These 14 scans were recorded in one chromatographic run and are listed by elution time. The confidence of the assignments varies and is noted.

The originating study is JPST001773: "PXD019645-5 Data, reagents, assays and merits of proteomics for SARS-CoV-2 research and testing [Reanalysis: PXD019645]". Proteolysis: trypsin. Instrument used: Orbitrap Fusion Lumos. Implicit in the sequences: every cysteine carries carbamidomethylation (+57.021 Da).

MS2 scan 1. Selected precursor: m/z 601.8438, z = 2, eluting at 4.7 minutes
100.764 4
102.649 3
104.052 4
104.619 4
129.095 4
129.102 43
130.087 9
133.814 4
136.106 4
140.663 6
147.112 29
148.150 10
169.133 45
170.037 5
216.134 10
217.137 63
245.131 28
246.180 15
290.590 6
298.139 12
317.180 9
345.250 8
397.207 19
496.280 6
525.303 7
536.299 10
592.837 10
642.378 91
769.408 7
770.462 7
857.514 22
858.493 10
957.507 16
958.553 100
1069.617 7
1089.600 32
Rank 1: LMTSKPAEVVK (99%)
Chemical formula: C53H95N13O16S
Calculated mass: 1201.6740 Da
Error: -0.8 ppm
Backbone bonds with an ion: 8 of 10
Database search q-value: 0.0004
Annotation:
| m/z | ion |
|---|---|
| 958.55 | y9 |
| 642.38 | y6 |
| 217.14 | a2 |
| 129.10 | y1-H2O |
| 1089.60 | y10 |
| 147.11 | y1 |
| 245.13 | b2 |
| 857.51 | y8 |
| 397.21 | internal PAEV |
| 957.51 | b9 |
| 246.18 | y2 |
| 298.14 | internal PAE |
| 592.84 | precursor-H2O++ |
| 536.30 | y10-H2O++ |
| 216.13 | internal SK |
| 130.09 | y1-NH3 |
| 317.18 | internal TSK |
| 345.25 | y3 |
| 770.46 | y7 |
| 104.05 | imm. M |

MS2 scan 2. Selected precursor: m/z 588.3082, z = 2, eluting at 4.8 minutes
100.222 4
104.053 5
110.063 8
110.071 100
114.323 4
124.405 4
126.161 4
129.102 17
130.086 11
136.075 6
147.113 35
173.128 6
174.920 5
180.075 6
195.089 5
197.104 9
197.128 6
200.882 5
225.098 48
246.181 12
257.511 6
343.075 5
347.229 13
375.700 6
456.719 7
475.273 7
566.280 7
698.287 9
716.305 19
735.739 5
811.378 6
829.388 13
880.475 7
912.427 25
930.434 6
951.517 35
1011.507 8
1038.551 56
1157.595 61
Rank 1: HSATSTMLTVK (99%)
Chemical formula: C49H86N14O17S
Calculated mass: 1174.6016 Da
Error: +0.2 ppm
Backbone bonds with an ion: 7 of 10
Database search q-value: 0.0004
Annotation:
| m/z | ion |
|---|---|
| 110.07 | imm. H |
| 1038.55 | y10 |
| 225.10 | b2 |
| 147.11 | y1 |
| 951.52 | y9 |
| 912.43 | b9-H2O |
| 716.31 | b7 |
| 129.10 | y1-H2O |
| 347.23 | y3 |
| 829.39 | b8 |
| 246.18 | y2 |
| 130.09 | y1-NH3 |
| 698.29 | b7-H2O |
| 197.10 | a2 |
| 880.48 | y8 |
| 456.72 | b9-H2O++ |
| 811.38 | b8-H2O |
| 930.43 | b9 |
| 104.05 | imm. M |

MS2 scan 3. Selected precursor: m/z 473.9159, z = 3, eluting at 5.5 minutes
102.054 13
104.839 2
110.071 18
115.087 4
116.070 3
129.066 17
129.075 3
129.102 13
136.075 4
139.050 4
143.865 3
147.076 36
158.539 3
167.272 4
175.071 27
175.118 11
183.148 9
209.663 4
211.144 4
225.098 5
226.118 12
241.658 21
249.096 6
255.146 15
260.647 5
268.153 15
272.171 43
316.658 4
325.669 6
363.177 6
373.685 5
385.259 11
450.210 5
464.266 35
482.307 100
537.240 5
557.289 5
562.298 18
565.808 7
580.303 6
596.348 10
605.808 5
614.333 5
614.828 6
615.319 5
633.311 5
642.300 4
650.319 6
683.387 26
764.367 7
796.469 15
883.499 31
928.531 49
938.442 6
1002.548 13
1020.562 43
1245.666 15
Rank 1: SSPQHSLSNPLPR (99%)
Chemical formula: C60H98N20O20
Calculated mass: 1418.7266 Da
Error: -0.5 ppm
Backbone bonds with an ion: 10 of 12
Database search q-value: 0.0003
Annotation:
| m/z | ion |
|---|---|
| 482.31 | y4 |
| 1020.56 | y9 |
| 272.17 | y2 |
| 147.08 | a2 |
| 883.50 | y8 |
| 175.07 | b2 |
| 683.39 | y6 |
| 241.66 | y4++ |
| 110.07 | imm. H |
| 255.15 | y2-NH3 |
| 796.47 | y7 |
| 1245.67 | y11 |
| 1002.55 | y9-H2O |
| 226.12 | internal PQ |
| 175.12 | y1 |
| 385.26 | y3 |
| 596.35 | y5 |
| 183.15 | internal PL-CO |
| 565.81 | y10-H2O++ |
| 363.18 | internal PQH |
| 614.83 | y11-NH3++ |
| 938.44 | b9 |
| 225.10 | internal HS |
| 614.33 | y11-H2O++ |
| 537.24 | b5 |
| 450.21 | internal SPQH |
| 211.14 | internal PL |

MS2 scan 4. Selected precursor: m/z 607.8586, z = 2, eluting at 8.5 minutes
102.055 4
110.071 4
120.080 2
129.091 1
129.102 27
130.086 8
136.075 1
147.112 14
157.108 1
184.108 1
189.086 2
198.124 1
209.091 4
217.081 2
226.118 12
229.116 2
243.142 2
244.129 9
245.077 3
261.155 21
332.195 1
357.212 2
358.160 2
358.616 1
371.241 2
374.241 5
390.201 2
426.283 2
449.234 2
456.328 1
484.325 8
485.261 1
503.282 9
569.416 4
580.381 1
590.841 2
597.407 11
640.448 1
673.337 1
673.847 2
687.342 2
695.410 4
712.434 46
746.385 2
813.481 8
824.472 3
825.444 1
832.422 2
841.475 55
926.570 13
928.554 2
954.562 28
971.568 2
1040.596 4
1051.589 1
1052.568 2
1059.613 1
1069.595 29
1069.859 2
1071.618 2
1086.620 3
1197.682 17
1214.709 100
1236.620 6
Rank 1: RTLLIDELNK (99%)
Chemical formula: C53H95N15O17
Calculated mass: 1213.7030 Da
Error: -0.3 ppm
Backbone bonds with an ion: 7 of 9
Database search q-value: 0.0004
Annotation:
| m/z | ion |
|---|---|
| 1214.71 | precursor |
| 841.48 | b7 |
| 712.43 | b6 |
| 954.56 | b8 |
| 129.10 | y1-H2O |
| 261.16 | y2 |
| 147.11 | y1 |
| 926.57 | a8 |
| 597.41 | b5 |
| 244.13 | y2-NH3 |
| 503.28 | y4 |
| 484.33 | b4 |
| 813.48 | a7 |
| 130.09 | y1-NH3 |
| 374.24 | y3 |
| 102.06 | imm. E |
| 569.42 | a5 |
| 1040.60 | y9-H2O |
| 695.41 | b6-NH3 |
| 245.08 | internal DE |
| 371.24 | b3 |
| 243.14 | y2-H2O |
| 229.12 | internal ID |
| 217.08 | internal DE-CO |
| 357.21 | y3-NH3 |
| 358.16 | internal IDE |
| 456.33 | a4 |
| 580.38 | b5-NH3 |

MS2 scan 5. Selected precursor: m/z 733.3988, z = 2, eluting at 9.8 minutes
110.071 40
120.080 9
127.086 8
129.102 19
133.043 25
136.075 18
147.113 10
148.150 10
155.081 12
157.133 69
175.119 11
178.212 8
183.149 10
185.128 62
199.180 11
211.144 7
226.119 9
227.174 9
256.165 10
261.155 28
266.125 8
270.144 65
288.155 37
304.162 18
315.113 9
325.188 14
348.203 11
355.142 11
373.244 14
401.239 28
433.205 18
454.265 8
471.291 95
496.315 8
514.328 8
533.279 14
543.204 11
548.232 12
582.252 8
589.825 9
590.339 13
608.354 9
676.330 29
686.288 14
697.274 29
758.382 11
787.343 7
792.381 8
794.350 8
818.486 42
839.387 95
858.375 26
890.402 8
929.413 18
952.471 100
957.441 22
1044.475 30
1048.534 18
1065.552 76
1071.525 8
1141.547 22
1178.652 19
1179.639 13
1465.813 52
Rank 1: SSLLLLYKDEER (99%)
Chemical formula: C65H108N16O22
Calculated mass: 1464.7824 Da
Error: +0.4 ppm
Backbone bonds with an ion: 9 of 11
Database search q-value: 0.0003
Annotation:
| m/z | ion |
|---|---|
| 952.47 | y7 |
| 839.39 | y6 |
| 1065.55 | y8 |
| 270.14 | b3-H2O |
| 288.16 | b3 |
| 676.33 | y5 |
| 401.24 | b4 |
| 1178.65 | y9 |
| 1048.53 | y8-NH3 |
| 136.08 | imm. Y |
| 433.21 | y3 |
| 304.16 | y2 |
| 373.24 | a4 |
| 533.28 | y8++ |
| 548.23 | y4 |
| 175.12 | y1 |
| 589.83 | y9++ |
| 514.33 | b5 |
| 496.32 | b5-H2O |

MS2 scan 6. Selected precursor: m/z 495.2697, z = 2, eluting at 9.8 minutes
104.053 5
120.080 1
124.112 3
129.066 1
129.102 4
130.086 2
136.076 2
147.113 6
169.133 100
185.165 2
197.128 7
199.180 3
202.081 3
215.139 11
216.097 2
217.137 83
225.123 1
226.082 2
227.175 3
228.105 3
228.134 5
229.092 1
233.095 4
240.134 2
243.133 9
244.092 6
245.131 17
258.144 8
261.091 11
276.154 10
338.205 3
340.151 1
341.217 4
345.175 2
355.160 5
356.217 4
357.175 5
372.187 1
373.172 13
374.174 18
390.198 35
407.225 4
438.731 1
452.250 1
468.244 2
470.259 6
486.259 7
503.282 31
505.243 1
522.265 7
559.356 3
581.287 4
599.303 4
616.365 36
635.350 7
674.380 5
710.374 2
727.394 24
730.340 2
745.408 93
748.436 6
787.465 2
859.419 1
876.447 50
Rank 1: LMELLNEK (99%)
Chemical formula: C43H76N10O14S
Calculated mass: 988.5263 Da
Error: -1.5 ppm
Backbone bonds with an ion: 7 of 7
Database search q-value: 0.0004
Annotation:
| m/z | ion |
|---|---|
| 745.41 | y6 |
| 217.14 | a2 |
| 876.45 | y7 |
| 616.37 | y5 |
| 390.20 | y3 |
| 503.28 | y4 |
| 727.39 | y6-H2O |
| 374.17 | b3 |
| 245.13 | b2 |
| 373.17 | y3-NH3 |
| 261.09 | internal ME |
| 215.14 | internal EL-CO |
| 276.15 | y2 |
| 243.13 | internal EL |
| 258.14 | y2-H2O |
| 470.26 | internal ELLN |
| 147.11 | y1 |
| 244.09 | internal NE |
| 228.13 | internal LN |
| 104.05 | imm. M |
| 357.18 | internal LNE |
| 233.10 | internal ME-CO |
| 129.10 | y1-H2O |
| 356.22 | internal ELL |
| 341.22 | internal LLN |
| 338.21 | internal ELL-H2O |
| 199.18 | internal LL-CO |
| 227.18 | internal LL |
| 130.09 | y1-NH3 |
| 216.10 | internal NE-CO |
| 226.08 | internal NE-H2O |
| 859.42 | y7-NH3 |
| 438.73 | y7++ |
| 225.12 | internal EL-H2O |
| 372.19 | y3-H2O |

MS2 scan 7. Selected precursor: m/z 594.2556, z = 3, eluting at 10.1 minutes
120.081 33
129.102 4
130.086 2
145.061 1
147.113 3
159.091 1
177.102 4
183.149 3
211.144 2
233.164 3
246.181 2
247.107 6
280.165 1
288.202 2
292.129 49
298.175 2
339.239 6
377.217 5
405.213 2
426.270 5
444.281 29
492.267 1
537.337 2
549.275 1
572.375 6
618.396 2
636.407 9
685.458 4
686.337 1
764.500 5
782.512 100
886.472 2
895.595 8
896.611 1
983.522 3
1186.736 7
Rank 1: ECDWLNNYHLTCR (60%); anything else (40%)
Annotation:
| m/z | ion |
|---|---|
| 686.34 | y5 |
| 159.09 | imm. W |
| 549.28 | y4 |

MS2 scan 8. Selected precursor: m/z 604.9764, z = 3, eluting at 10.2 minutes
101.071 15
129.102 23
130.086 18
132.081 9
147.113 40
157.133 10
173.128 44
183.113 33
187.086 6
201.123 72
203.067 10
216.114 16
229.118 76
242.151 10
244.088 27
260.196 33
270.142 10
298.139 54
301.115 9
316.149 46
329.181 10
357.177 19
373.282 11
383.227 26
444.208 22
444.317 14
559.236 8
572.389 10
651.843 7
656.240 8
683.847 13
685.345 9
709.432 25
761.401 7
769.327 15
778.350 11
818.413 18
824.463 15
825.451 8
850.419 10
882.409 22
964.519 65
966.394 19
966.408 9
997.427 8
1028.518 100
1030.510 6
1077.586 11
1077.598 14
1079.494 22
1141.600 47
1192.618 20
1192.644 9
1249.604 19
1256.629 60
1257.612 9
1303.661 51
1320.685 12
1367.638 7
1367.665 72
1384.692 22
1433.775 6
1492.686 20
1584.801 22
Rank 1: LDSLQDIGM[Oxidation]DHQALLK (99%)
Chemical formula: C77H129N21O27S
Calculated mass: 1811.9087 Da
Error: -0.8 ppm
Backbone bonds with an ion: 13 of 15
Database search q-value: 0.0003
Annotation:
| m/z | ion |
|---|---|
| 1028.52 | y9 |
| 229.12 | b2 |
| 201.12 | a2 |
| 1367.67 | y12-NH3 |
| 964.52 | y9-CH4SO |
| 1256.63 | y11 |
| 298.14 | b3-H2O |
| 1141.60 | y10 |
| 316.15 | b3 |
| 147.11 | y1 |
| 260.20 | y2 |
| 709.43 | y6 |
| 129.10 | y1-H2O |
| 1384.69 | y12 |
| 1584.80 | y14 |
| 444.21 | internal DSLQ |
| 357.18 | internal LQD |
| 130.09 | y1-NH3 |
| 818.41 | y15-CH4SO++ |
| 824.46 | y7 |
| 101.07 | imm. Q |
| 444.32 | y4 |
| 1077.60 | y10-CH4SO |
| 683.85 | y12-H2O++ |
| 1320.69 | y12-CH4SO |
| 373.28 | y3 |
| 329.18 | internal SLQ |
| 850.42 | y15++ |
| 242.15 | internal LQ |
| 203.07 | internal DS |
| 1433.78 | y13-CH4SO |

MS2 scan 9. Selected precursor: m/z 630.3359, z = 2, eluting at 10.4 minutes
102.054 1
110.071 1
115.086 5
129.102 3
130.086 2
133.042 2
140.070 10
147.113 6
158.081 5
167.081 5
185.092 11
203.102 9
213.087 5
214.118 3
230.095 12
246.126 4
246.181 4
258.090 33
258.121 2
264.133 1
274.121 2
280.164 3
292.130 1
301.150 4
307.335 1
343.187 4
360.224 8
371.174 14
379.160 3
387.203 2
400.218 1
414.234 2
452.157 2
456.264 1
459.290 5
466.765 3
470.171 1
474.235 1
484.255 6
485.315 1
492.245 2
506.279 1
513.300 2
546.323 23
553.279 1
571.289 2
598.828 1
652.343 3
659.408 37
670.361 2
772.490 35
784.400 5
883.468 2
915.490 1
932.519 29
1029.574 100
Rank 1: ETPCILSVNVK (99%)
Chemical formula: C54H94N14O18S
Calculated mass: 1258.6591 Da
Error: -1.5 ppm
Backbone bonds with an ion: 9 of 10
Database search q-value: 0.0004
Annotation:
| m/z | ion |
|---|---|
| 1029.57 | y9 |
| 659.41 | y6 |
| 772.49 | y7 |
| 258.09 | internal PC |
| 932.52 | y8 |
| 546.32 | y5 |
| 371.17 | internal PCI |
| 230.10 | internal PC-CO |
| 203.10 | a2 |
| 360.22 | y3 |
| 147.11 | y1 |
| 484.26 | internal PCIL |
| 213.09 | b2-H2O |
| 459.29 | y4 |
| 246.18 | y2 |
| 246.13 | internal CI-CO |
| 301.15 | internal SVN |
| 129.10 | y1-H2O |
| 466.77 | y8++ |
| 214.12 | internal VN |
| 130.09 | y1-NH3 |
| 571.29 | internal PCILS |
| 274.12 | internal CI |
| 670.36 | internal PCILSV |
| 414.23 | internal LSVN |
| 387.20 | internal CIL |
| 133.04 | imm. C(cam) |
| 400.22 | internal SVNV |
| 470.17 | b4-H2O |
| 915.49 | y8-NH3 |
| 474.24 | internal CILS |
| 102.05 | a1 |

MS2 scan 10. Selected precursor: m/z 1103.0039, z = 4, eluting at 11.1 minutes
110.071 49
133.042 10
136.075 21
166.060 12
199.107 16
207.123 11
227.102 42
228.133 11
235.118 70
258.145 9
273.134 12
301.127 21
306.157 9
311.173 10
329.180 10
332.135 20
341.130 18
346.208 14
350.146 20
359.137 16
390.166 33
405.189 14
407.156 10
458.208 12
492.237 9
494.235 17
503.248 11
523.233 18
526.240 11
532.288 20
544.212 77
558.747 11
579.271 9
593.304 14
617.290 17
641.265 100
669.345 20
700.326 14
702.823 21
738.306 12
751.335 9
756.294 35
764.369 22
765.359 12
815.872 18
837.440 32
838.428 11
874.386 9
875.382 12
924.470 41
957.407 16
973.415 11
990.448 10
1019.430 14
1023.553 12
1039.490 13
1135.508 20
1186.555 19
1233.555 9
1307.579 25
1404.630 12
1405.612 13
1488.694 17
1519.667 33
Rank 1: DPHYQDPHSTAVGNPEYLNTVQPTCVNSTFDSPAHWAQK (90%)
Chemical formula: C193H278N54O64S
Calculated mass: 4407.9880 Da
Error: -0.3 ppm
Backbone bonds with an ion: 14 of 38
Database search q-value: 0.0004
Annotation:
| m/z | ion |
|---|---|
| 641.27 | b5 |
| 544.21 | internal HYQD |
| 110.07 | imm. H |
| 924.47 | y8 |
| 756.29 | b6 |
| 1519.67 | b14 |
| 390.17 | internal PEY |
| 837.44 | y7 |
| 136.08 | imm. Y |
| 350.15 | b3 |
| 669.35 | y5 |
| 532.29 | y4 |
| 332.14 | b3-H2O |
| 1186.56 | y10 |
| 341.13 | internal PTC-H2O |
| 494.24 | internal PHSTA |
| 1488.69 | y13 |
| 617.29 | internal PEYLN |
| 359.14 | internal PTC |
| 593.30 | internal PHSTAV |
| 346.21 | y3 |
| 1039.49 | y9 |
| 1405.61 | b13 |
| 458.21 | internal PTCV |
| 526.24 | internal PHYQ |
| 503.25 | internal PEYL |
| 228.13 | internal AVG |
| 133.04 | imm. C(cam) |
| 329.18 | y3-NH3 |
| 407.16 | internal YQD |
| 306.16 | internal PAH |
| 492.24 | internal PAHW |
| 751.34 | b14-H2O++ |
| 874.39 | y15++ |
| 258.15 | y2-NH3 |

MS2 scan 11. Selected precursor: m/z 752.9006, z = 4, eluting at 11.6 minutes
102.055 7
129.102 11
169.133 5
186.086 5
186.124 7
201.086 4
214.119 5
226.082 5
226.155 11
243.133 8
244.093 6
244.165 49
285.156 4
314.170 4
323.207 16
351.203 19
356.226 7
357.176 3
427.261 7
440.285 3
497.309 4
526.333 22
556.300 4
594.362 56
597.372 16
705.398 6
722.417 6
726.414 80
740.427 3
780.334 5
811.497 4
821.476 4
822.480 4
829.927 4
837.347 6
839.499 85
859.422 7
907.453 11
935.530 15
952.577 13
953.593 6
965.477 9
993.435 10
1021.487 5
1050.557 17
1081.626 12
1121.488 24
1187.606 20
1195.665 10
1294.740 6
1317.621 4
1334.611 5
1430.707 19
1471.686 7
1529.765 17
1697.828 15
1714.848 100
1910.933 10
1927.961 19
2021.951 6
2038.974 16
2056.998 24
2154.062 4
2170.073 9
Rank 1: KQVAVAELLENVGQVNEHDGGVQPGPVPK (99%)
Chemical formula: C131H214N38O43
Calculated mass: 3007.5727 Da
Error: +0.2 ppm
Backbone bonds with an ion: 21 of 28
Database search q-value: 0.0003
Annotation:
| m/z | ion |
|---|---|
| 1714.85 | y17 |
| 839.50 | b8 |
| 726.41 | b7 |
| 594.36 | y6 |
| 244.17 | y2 |
| 2057.00 | y20 |
| 526.33 | b5 |
| 1187.61 | y12 |
| 1430.71 | y14 |
| 351.20 | internal PGPV |
| 1927.96 | y19 |
| 1529.77 | y15 |
| 1050.56 | y11 |
| 597.37 | b6 |
| 2038.97 | y20-H2O |
| 1697.83 | y17-NH3 |
| 935.53 | y10 |
| 952.58 | b9 |
| 1081.63 | b10 |
| 907.45 | y18++ |
| 226.16 | y2-H2O |
| 129.10 | y1-H2O |
| 1195.67 | b11 |
| 1910.93 | y19-NH3 |
| 2170.07 | y21 |
| 243.13 | internal EL |
| 186.12 | internal NV-CO |
| 102.06 | imm. E |
| 427.26 | b4 |
| 356.23 | b3 |
| 705.40 | y7-NH3 |
| 1294.74 | b12 |
| 722.42 | y7 |
| 244.09 | internal EN |
| 226.08 | internal EN-H2O |
| 186.09 | internal GQ |
| 214.12 | internal NV |
| 497.31 | y5 |
| 285.16 | internal VGQ |
| 314.17 | internal AEL |
| 811.50 | a8 |
| 201.09 | internal AE |
| 822.48 | b8-NH3 |
| 821.48 | y8 |
| 357.18 | internal LEN |
| 440.29 | y4 |

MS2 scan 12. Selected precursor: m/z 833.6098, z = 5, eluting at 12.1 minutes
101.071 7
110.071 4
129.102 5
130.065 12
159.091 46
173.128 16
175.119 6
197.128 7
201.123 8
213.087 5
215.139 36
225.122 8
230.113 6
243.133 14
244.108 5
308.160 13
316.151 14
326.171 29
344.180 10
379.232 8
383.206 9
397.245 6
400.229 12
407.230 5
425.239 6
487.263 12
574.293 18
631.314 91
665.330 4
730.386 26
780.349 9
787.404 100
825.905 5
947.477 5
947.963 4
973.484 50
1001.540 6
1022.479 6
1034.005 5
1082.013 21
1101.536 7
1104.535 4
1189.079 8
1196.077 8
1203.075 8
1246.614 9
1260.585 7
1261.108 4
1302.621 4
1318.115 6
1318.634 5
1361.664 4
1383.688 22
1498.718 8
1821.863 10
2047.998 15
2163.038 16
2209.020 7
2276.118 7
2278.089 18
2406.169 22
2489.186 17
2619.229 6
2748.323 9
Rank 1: ELTVDPTAAGDVRPIMHHPPNQIDDLETQWGVGSSPQR (90%)
Chemical formula: C179H279N53O60S
Calculated mass: 4163.0131 Da
Error: -0.1 ppm
Backbone bonds with an ion: 12 of 37
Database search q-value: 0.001
Annotation:
| m/z | ion |
|---|---|
| 787.40 | y8 |
| 631.31 | y6 |
| 973.48 | y9 |
| 159.09 | imm. W |
| 215.14 | a2 |
| 326.17 | b3-H2O |
| 730.39 | y7 |
| 574.29 | y5 |
| 173.13 | internal TV-CO |
| 316.15 | internal TVD |
| 243.13 | b2 |
| 400.23 | y3 |
| 487.26 | y4 |
| 344.18 | b3 |
| 383.21 | y3-NH3 |
| 1189.08 | b22++ |
| 201.12 | internal TV |
| 225.12 | b2-H2O |
| 1101.54 | y10 |
| 101.07 | imm. Q |
| 230.11 | internal TQ |
| 175.12 | y1 |
| 425.24 | b4-H2O |
| 213.09 | internal DP |
| 244.11 | internal WG |
| 110.07 | imm. H |

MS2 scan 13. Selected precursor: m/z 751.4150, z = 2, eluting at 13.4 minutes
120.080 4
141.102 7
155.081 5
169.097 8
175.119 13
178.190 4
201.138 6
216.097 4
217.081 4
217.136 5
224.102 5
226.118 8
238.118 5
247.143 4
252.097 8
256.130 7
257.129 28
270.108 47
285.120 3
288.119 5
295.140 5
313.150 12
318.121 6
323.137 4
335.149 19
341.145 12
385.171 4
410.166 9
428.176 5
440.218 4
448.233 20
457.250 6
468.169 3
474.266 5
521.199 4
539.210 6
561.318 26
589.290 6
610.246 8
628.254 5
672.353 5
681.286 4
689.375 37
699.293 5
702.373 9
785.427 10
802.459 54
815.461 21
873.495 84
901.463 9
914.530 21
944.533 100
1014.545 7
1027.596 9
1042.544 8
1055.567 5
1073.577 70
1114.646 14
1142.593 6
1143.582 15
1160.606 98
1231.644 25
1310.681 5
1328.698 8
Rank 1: ATSQSLVILDELGR (90%)
Chemical formula: C64H112N18O23
Calculated mass: 1500.8148 Da
Error: +0.4 ppm
Backbone bonds with an ion: 7 of 13
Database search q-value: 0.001
Annotation:
| m/z | ion |
|---|---|
| 815.46 | y7 |
| 914.53 | y8 |
| 1114.65 | y10 |
| 175.12 | y1 |
| 702.37 | y6 |
| 589.29 | y5 |
| 1310.68 | b13-NH3 |
| 155.08 | b2-H2O |
| 474.27 | y4 |

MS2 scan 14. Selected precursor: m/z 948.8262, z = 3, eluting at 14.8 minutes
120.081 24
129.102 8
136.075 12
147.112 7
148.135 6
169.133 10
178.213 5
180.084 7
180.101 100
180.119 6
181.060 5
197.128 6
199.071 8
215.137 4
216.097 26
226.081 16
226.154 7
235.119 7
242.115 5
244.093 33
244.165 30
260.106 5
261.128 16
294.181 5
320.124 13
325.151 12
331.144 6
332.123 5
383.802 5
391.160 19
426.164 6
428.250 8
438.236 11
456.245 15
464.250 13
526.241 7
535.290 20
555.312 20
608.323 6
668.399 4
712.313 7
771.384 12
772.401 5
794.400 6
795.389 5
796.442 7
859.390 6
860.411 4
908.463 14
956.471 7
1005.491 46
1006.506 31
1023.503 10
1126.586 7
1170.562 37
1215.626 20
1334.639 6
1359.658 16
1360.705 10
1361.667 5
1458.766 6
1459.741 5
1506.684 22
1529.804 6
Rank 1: LM[Oxidation]PGSTLVLQCVAVGSPIPHYQWFK (90%)
Chemical formula: C132H202N32O34S2
Calculated mass: 2843.4503 Da
Error: +2.3 ppm
Backbone bonds with an ion: 10 of 24
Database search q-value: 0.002
Annotation:
| m/z | ion |
|---|---|
| 1005.49 | y7 |
| 1006.51 | y17-H2O++ |
| 120.08 | imm. F |
| 555.31 | internal PGSTLV |
| 1215.63 | y9 |
| 1359.66 | y11 |
| 261.13 | b2 |
| 456.25 | internal PGSTL |
| 771.38 | y5 |
| 136.08 | imm. Y |
| 438.24 | b5-CH4SO |
| 129.10 | y1-H2O |
| 526.24 | internal PHYQ |
| 147.11 | y1 |
| 1458.77 | y12 |
| 197.13 | b2-CH4SO |
| 859.39 | internal PHYQWF |
| 331.14 | internal CVA |
| 608.32 | y4 |
| 1529.80 | y13 |
| 242.12 | internal PGS |
| 294.18 | y2 |